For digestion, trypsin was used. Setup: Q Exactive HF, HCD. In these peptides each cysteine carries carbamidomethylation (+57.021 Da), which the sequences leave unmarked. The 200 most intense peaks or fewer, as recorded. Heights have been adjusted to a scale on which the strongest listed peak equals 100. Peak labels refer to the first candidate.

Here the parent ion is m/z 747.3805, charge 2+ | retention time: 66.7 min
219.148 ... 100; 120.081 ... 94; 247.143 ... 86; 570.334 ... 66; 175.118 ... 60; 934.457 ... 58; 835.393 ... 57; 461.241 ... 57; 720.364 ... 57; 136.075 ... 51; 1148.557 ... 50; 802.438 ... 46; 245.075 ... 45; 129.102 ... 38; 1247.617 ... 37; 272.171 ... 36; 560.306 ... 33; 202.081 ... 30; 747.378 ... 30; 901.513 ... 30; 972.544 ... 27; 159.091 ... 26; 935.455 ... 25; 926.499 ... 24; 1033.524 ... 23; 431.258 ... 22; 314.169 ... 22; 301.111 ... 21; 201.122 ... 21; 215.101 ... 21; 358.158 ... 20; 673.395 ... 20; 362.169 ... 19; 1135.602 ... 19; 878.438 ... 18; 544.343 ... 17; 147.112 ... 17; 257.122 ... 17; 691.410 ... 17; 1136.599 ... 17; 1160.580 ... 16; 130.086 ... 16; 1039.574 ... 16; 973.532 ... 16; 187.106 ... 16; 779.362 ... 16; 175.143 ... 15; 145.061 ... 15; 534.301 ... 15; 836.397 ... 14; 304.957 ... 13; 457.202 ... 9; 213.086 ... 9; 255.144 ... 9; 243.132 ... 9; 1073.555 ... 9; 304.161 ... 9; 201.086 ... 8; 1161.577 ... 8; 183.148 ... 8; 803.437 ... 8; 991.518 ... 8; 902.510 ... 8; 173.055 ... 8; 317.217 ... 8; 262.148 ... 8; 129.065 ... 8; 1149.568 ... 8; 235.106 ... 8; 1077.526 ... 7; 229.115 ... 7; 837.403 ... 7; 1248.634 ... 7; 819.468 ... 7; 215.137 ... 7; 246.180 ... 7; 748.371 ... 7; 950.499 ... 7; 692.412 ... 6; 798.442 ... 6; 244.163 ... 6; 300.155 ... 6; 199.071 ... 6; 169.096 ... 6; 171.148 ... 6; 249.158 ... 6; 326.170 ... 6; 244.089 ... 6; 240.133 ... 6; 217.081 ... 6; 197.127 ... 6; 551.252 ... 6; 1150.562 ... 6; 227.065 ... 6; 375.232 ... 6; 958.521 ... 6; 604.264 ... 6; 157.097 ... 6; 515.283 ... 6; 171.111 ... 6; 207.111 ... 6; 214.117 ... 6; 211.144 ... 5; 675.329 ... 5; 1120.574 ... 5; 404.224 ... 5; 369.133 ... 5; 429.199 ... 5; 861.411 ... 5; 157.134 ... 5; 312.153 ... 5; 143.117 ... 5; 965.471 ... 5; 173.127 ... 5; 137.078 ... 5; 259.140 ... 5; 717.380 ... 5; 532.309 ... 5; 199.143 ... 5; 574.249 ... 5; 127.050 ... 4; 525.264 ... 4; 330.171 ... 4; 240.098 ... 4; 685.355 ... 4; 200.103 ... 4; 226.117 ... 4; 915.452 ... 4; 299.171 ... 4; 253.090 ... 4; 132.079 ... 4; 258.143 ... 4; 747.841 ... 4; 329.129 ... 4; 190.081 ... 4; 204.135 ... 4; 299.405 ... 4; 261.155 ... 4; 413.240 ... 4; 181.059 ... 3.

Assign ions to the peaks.
175.118 (y1); 272.171 (y2); 534.301 (y4); 720.364 (y6); 835.393 (y7); 934.457 (y8); 1033.524 (y9); 1148.557 (y10); 1247.617 (y11); 247.143 (b2); 461.241 (b4); 560.306 (b5); 255.144 (y2-NH3); 219.148 (a2); 532.309 (a5); 747.378 (p++); 145.061 (internal N(+0.98)G-CO); 171.148 (internal VV-CO); 173.055 (internal N(+0.98)G); 187.106 (internal VD-CO); 197.127 (internal VP); 199.143 (internal VV); 215.101 (internal VD); 314.169 (internal VDV); 362.169 (internal FVD); 413.240 (internal VDVV); 429.199 (internal DVVN(+0.98)); 120.081 (immonium F); 136.075 (immonium Y); 137.078 (immonium Y 13C); 836.397 (y7 13C); 837.403 (y7 13C2); 935.455 (y8 13C); 1149.568 (y10 13C); 1150.562 (y10 13C2)

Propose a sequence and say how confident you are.
VFVDVVN(+0.98)GEYVPR, firm

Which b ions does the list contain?
b2, b4 and b5.

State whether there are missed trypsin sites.
Missed sites: 0.

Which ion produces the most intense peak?
The ion a2 accounts for m/z 219.148: the first 2 residues (VF), charge 1+, minus CO.

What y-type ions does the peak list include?
y1, y2, y4, y6, y7, y8, y9, y10 and y11.